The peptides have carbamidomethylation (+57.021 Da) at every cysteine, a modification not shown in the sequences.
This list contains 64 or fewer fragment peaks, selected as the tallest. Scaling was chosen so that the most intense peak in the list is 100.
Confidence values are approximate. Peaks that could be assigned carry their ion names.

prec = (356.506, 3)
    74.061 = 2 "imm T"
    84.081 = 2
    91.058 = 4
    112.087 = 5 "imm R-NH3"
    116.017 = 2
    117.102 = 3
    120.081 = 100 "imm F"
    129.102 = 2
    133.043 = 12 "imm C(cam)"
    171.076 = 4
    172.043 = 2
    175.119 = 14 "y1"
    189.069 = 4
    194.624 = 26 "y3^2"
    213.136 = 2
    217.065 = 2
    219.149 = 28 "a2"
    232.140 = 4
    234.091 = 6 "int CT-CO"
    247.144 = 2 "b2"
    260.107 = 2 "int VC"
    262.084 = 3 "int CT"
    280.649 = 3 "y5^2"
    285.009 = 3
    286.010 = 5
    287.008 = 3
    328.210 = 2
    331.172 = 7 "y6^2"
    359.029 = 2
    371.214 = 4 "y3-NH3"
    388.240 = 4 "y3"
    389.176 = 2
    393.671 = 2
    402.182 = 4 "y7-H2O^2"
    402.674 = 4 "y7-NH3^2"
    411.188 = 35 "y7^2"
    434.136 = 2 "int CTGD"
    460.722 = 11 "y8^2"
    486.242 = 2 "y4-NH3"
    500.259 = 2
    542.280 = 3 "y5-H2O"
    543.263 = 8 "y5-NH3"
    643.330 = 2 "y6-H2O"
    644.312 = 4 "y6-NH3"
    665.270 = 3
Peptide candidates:
* FVCTGDGRR 99%
PTMs: only the fixed ones
Molecular formula: C43H70N16O14S
Intensity explained: 85%
Bond coverage: 6 of 8
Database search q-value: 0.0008
From protein: Uncharacterized protein (DPMN_031324, A0A9D4RH80)
Protein positions: 1664-1672
Organism: Dreissena polymorpha
Observed mass: 1066.496 Da

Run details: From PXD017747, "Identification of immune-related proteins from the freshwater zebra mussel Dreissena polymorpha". The sample was obtained from Dreissena polymorpha. The proteins had been digested by trypsin. Spectrometer: Q Exactive HF.